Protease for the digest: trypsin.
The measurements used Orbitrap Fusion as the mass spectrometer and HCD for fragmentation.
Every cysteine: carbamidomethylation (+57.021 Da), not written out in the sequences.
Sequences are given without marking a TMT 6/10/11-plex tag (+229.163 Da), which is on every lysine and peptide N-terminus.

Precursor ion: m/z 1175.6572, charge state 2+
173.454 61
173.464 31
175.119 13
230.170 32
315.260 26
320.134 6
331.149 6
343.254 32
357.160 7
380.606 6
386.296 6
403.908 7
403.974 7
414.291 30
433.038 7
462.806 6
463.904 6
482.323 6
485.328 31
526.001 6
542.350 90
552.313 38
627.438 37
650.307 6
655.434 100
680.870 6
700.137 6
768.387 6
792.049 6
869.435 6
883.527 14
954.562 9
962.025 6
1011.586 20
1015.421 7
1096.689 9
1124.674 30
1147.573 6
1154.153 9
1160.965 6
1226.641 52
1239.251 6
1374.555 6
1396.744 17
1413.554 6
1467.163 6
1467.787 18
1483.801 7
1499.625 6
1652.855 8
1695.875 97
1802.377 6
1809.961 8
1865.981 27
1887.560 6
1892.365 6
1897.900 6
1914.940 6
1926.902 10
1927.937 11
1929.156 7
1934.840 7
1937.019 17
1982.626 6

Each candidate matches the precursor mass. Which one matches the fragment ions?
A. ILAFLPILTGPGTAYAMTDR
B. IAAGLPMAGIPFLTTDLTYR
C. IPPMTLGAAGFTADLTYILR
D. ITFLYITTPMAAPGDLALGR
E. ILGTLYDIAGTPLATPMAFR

Choice B (IAAGLPMAGIPFLTTDLTYR).

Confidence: almost certain, 99%
Matched peaks: y(1) = 175.119, y(4) = 552.313, y(6) = 768.387, y(7) = 869.435, y(10) = 1226.641, y(12) = 1396.744, y(13) = 1467.787, y(15) = 1695.875, y(17) = 1865.981, y(18) = 1937.019, b(1) = 343.254, b(2) = 414.291, b(3) = 485.328, b(4) = 542.350, b(5) = 655.434, b(7) = 883.527, b(8) = 954.562, b(9) = 1011.586, b(10) = 1124.674, a(1) = 315.260, a(2) = 386.296, a(5) = 627.438, internal PMAG = 357.160, cleaved tag = 230.170